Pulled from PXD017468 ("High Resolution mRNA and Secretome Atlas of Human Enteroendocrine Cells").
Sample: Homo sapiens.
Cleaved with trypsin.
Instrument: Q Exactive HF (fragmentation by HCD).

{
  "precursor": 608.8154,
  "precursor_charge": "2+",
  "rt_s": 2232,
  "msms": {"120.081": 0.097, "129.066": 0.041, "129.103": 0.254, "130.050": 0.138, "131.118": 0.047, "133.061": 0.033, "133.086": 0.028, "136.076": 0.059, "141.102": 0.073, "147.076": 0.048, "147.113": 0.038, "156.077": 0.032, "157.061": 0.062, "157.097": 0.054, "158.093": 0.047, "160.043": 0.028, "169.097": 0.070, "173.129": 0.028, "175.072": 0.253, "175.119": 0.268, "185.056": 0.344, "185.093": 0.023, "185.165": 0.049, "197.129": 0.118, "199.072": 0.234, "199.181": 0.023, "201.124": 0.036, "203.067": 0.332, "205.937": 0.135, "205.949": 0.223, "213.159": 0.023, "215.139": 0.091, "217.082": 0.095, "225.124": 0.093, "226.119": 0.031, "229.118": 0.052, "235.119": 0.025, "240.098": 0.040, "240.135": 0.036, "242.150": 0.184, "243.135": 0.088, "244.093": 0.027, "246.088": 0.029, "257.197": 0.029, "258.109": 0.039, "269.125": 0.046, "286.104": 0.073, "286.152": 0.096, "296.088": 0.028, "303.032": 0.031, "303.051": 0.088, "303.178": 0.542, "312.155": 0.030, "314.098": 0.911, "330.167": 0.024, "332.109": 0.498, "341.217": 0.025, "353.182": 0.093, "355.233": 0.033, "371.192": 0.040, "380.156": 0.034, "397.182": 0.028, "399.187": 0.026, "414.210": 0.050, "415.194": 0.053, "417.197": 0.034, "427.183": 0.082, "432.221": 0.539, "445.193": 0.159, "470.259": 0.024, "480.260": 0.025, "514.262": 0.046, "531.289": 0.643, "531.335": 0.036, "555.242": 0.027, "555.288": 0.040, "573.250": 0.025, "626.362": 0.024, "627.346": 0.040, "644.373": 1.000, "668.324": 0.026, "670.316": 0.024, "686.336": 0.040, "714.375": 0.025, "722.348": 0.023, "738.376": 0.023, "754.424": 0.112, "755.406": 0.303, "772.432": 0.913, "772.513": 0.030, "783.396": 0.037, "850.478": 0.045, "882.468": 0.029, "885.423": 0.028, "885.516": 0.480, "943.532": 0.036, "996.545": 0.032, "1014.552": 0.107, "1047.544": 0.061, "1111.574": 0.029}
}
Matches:
#1 DSELQLVEQR | 99%
Elemental formula: C50H85N15O20
Calculated monoisotopic mass: 1215.6095 Da
Error: +5.5 ppm
Cleavages seen: 8 of 9
Species: Homo sapiens
Precursor neutral mass: 1215.616 Da
Order not fixed by the main ion series: D1-S2
Annotation:
175.119  y1
303.178  y2
432.221  y3
531.289  y4
644.373  y5
772.432  y6
885.516  y7
1014.552  y8
203.067  b2
332.109  b3
445.193  b4
573.250  b5
686.336  b6
158.093  y1-17
286.152  y2-17
414.210  y3-18
415.194  y3-17
514.262  y4-17
626.362  y5-18
627.346  y5-17
754.424  y6-18
755.406  y6-17
996.545  y8-18
185.056  b2-18
314.098  b3-18
427.183  b4-18
555.242  b5-18
668.324  b6-18
175.072  a2
417.197  a4
185.165  internal-LV-28
199.072  internal-SE-18
201.124  internal-VE-28
213.159  internal-LV
215.139  internal-EL-28
217.082  internal-SE
225.124  internal-EL-18
229.118  internal-VE
240.098  internal-EQ-18
242.150  internal-LQ
243.135  internal-EL
258.109  internal-EQ
312.155  internal-SEL-18
330.167  internal-SEL
341.217  internal-QLV
353.182  internal-ELQ-18
355.233  internal-LQL
371.192  internal-ELQ
470.259  internal-QLVE